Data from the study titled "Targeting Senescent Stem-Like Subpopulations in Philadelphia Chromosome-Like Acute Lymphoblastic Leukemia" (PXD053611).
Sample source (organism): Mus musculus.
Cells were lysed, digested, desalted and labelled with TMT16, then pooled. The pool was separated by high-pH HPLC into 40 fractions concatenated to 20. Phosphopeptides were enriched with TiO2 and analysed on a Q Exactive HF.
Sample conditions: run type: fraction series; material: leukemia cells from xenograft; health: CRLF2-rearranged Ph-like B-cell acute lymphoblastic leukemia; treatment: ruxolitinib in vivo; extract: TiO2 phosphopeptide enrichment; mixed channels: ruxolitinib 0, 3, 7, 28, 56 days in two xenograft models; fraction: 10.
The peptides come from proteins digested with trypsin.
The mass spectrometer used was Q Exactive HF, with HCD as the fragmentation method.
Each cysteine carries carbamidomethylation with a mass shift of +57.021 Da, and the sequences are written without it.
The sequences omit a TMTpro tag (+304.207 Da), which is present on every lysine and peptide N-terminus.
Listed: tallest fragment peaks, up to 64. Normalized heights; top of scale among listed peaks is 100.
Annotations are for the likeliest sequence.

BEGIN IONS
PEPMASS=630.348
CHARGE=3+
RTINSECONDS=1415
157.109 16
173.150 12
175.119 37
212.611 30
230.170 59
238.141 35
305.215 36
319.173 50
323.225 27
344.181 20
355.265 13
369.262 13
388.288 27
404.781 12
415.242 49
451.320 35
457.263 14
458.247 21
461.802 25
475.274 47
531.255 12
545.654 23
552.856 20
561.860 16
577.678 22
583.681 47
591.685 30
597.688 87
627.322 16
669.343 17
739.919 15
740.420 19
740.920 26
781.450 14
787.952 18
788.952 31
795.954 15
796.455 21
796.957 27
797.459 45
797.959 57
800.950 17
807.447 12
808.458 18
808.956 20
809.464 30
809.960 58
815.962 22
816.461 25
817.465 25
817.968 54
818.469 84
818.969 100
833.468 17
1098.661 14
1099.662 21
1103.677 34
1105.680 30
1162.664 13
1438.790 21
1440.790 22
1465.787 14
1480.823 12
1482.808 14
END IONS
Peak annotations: 175.12 y(1) +R, 319.17 y(3) +GS, 475.27 y(4) +R, 238.14 y(4)(2+), 344.18 y(6)(2+) +PD, 369.26 b(1)(2+) +K, 404.78 b(2)(2+) +A, 461.80 b(3)(2+) +N, 157.11 y(1)-H2O, 457.26 y(4)-H2O, 458.25 y(4)-NH3, 669.34 y(6)-H2O, 552.86 b(5)-H3PO4(2+), 597.69 p-H3PO4(3+), 305.22 tag ion
Top candidate: KANLS(+79.97)PDRGSR
Match confidence: 99%
Modified residues: phosphorylation on S5 | Calculated mass: 1888.0177 Da | Backbone bonds with an ion: 7 of 10 | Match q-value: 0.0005 | Protein: Zinc finger CCCH domain-containing protein 18 (Zc3h18, Q0P678) | Residues: 843-853 | Order taken from the database: L4-S5, P6-D7, G9-S10